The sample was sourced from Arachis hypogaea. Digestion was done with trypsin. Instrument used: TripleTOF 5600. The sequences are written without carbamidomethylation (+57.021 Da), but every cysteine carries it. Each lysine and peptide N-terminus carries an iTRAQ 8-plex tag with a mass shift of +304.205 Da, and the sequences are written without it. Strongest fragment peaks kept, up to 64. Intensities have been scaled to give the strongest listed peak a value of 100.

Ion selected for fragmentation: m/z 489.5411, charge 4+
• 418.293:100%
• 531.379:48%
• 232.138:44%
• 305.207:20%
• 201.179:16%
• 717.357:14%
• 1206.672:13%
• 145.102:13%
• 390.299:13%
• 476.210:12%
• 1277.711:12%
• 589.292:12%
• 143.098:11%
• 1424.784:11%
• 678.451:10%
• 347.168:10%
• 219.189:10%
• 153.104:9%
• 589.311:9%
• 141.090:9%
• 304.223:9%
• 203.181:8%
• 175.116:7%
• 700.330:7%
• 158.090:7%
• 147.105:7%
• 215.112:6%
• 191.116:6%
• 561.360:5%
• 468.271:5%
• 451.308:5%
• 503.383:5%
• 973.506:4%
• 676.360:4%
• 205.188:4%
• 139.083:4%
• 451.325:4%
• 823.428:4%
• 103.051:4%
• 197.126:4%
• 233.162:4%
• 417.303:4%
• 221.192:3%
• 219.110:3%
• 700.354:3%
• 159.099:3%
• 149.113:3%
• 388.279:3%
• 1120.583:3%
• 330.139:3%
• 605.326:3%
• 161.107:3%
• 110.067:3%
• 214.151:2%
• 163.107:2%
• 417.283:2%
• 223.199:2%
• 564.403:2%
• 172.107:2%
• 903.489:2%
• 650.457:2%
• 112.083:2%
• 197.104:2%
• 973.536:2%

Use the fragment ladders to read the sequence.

In neutral form, the 4+ precursor at m/z 489.5411 has a mass of 1954.135 Da.

We read the y series from the C-terminus, starting from water plus a proton (19.018):
y1 175.116: +156.098 = R
y2 232.138: +57.022 = G
y3 347.168: +115.030 = D
y4 476.210: +129.042 = E
y5 589.292: +113.082 = L/I
y6 717.357: +128.065 = Q
y8 1206.672: +489.315 = possibly G + K(+304.21) (order not shown)
y9 1277.711: +71.039 = A
y10 1424.784: +147.073 = F
What is left from the last y ion to MH+: 530.36 = a gap consistent with L/I + L/I, after taking off the terminal +304.21

b series, reading in from the N-terminus, initial value a proton (1.007):
b1 418.293: +417.286 = L/I with the terminal +304.21
b2 531.379: +113.086 = L/I
b3 678.451: +147.072 = F

Partial sequence: LLFA<489.315>QLEDGR. Any L could be I.

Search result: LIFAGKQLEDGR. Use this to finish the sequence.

489.315 Da is GK[iTRAQ8plex], whose residues add up to 489.322.
Total: 1954.146 Da calculated, 1954.135 Da from the precursor.

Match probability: 99%
Assigned peaks: 158.090 = y1-NH3, 175.116 = y1, 191.116 = FA-CO internal, 215.112 = y2-NH3, 219.110 = FA internal, 232.138 = y2, 330.139 = y3-NH3, 347.168 = y3, 390.299 = a1, 418.293 = b1, 476.210 = y4, 503.383 = a2, 531.379 = b2, 589.292 = y5, 650.457 = a3, 678.451 = b3, 700.330 = y6-NH3, 717.357 = y6, 1206.672 = y8, 1277.711 = y9, 1424.784 = y10